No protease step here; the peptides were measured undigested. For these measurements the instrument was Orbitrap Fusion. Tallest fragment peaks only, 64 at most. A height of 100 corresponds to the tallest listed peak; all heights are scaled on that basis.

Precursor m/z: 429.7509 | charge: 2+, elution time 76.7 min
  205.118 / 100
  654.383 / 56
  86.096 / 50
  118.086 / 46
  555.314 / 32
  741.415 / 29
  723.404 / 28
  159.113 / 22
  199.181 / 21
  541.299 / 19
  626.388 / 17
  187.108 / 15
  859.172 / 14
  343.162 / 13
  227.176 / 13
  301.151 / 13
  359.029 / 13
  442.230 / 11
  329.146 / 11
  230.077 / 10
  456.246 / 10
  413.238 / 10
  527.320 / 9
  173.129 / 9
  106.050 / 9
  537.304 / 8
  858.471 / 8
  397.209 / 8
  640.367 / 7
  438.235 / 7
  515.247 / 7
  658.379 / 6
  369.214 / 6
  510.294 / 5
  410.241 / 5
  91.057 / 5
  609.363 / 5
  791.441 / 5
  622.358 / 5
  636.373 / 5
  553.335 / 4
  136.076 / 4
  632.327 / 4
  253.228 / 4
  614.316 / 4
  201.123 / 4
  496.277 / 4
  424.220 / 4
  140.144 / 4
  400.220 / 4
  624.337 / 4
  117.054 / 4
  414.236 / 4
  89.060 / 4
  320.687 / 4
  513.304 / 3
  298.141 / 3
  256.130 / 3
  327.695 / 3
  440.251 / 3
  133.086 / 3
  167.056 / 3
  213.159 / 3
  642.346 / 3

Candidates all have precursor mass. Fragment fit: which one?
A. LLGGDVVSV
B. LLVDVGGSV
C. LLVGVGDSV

A (LLGGDVVSV).

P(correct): 98%
Peak assignments:
| m/z | ion |
|---|---|
| 205.118 | y2 |
| 654.383 | b7 |
| 86.096 | imm(L/I) |
| 118.086 | y1 |
| 555.314 | b6 |
| 741.415 | b8 |
| 723.404 | b8-H2O |
| 199.181 | a2 |
| 626.388 | a7 |
| 187.108 | y2-H2O |
| 343.162 | LGGD internal |
| 227.176 | b2 |
| 329.146 | GGDV internal |
| 230.077 | GGD internal |
| 456.246 | b5 |
| 527.320 | a6 |
| 537.304 | b6-H2O |
| 438.235 | b5-H2O |
| 636.373 | b7-H2O |
| 632.327 | y7 |
| 614.316 | y7-H2O |